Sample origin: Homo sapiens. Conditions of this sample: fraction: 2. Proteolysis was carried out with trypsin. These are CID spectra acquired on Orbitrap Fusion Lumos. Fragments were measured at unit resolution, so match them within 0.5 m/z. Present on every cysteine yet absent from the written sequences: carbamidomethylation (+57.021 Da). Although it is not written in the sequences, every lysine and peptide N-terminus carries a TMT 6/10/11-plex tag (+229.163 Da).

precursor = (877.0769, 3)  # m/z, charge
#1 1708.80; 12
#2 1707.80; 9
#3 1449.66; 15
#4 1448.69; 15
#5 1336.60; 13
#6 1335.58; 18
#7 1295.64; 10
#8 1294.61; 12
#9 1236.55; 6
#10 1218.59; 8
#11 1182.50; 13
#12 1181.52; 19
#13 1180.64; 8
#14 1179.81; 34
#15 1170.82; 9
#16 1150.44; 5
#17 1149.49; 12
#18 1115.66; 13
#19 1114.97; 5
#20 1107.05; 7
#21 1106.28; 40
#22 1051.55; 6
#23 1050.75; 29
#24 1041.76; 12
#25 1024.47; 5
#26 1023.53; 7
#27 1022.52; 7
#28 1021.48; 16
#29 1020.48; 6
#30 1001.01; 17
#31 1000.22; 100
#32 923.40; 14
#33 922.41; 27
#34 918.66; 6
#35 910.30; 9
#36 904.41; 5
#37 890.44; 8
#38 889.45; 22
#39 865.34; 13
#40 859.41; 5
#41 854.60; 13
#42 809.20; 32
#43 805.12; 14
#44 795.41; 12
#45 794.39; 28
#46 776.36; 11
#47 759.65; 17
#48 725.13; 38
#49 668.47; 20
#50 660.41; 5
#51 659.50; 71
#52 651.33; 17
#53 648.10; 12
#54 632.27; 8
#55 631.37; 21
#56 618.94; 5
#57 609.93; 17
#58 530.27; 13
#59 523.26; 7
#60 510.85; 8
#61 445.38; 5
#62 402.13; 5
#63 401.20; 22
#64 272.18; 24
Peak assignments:
- y2 +PR, 272.18
- y3 +E, 401.20
- y4 +E, 530.27
- y5 +T, 631.37
- y6 +Y, 794.39
- y7 +Q, 922.41
- y8 +V, 1021.48
- y9 +C, 1181.52
- y10 +L, 1294.61
- b5, 776.36
- b6 +I, 889.45
- b6^2+, 445.38
- b7 +M, 1020.48
- b7^2+, 510.85
- b8 +E, 1149.49
- b9 +S, 1236.55
- b9^2+, 618.94
- b10 +V, 1335.58
- b10^2+, 668.47
- b11 +L, 1448.69
- b11^2+, 725.13
- b12^2+ +C, 805.12
- b13 +V, 1707.80
- b13^2+, 854.60
- b15^2+ +QY, 1000.22
- b16^2+ +T, 1050.75
- b18^2+ +EE, 1179.81
- y7-H2O, 904.41
- b9-H2O, 1218.59
- b10-H2O^2+, 659.50
- b16-H2O^2+, 1041.76
- b17-H2O^2+, 1106.28
- y5 isotope, 632.27
- y6 isotope, 795.41
- b6 isotope, 890.44
- y7 isotope, 923.40
- y8 isotope, 1022.52
- b8 isotope, 1150.44
- y9 isotope, 1182.50
- y10 isotope, 1295.64
- b10 isotope, 1336.60
- b11 isotope, 1449.66
Match: GDMDQIMESVLCVQYTEEPR
Reliability: confident
Lower-ranked matches: none found
Modified residues: only the fixed ones | Monoisotopic mass: 2628.2073 Da | Intensity explained: 77% | Backbone bonds with an ion: 14 of 19 | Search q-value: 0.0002 | Order taken from the database: G1-Q5, P19-R20